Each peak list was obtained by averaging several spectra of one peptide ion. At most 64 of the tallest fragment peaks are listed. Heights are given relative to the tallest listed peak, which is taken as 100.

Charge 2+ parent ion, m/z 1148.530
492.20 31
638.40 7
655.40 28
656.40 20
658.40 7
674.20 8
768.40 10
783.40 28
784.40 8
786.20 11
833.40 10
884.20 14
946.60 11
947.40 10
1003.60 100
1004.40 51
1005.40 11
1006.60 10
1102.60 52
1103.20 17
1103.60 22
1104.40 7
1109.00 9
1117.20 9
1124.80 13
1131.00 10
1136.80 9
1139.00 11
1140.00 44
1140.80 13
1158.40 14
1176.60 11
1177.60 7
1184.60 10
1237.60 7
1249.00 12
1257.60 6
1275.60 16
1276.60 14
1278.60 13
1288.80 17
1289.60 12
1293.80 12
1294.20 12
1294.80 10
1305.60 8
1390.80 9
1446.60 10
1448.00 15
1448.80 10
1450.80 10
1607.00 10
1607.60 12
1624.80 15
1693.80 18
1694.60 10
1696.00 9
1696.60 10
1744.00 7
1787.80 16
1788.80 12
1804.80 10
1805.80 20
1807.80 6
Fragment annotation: 492.20 y4, 638.40 y5-NH3, 655.40 y5, 783.40 y6, 784.40 y6 13C, 946.60 y7, 1003.60 y8, 1004.40 y8 13C, 1102.60 y9, 1140.00 precursor-H2O^2, 1176.60 b11-H2O, 1275.60 b12-H2O, 1276.60 b12-H2O 13C, 1288.80 y10, 1293.80 b12, 1446.60 y12, 1624.80 b15-NH3, 1693.80 y14, 1787.80 b16-NH3, 1788.80 b16-NH3 13C, 1804.80 b16
Putative peptide: VGSIM[Oxidation]VSC[Carbamidomethyl]GTWVGYQYPGYR, 0.99
Modified residues: oxidation on M5 and carbamidomethylation on C8
Molecular formula: C103H150N26O30S2
Calculated mass: 2295.0453 Da
Matched intensity: 52%
Backbone bonds with an ion: 9 of 19
Order not fixed by the main ion series: V1-V6, S7-C8, G9-T10, P17-R20

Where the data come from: The biological source of the sample is Danio rerio. Fragmentation = CID. Fragments were measured at unit resolution, so match them within 0.5 m/z.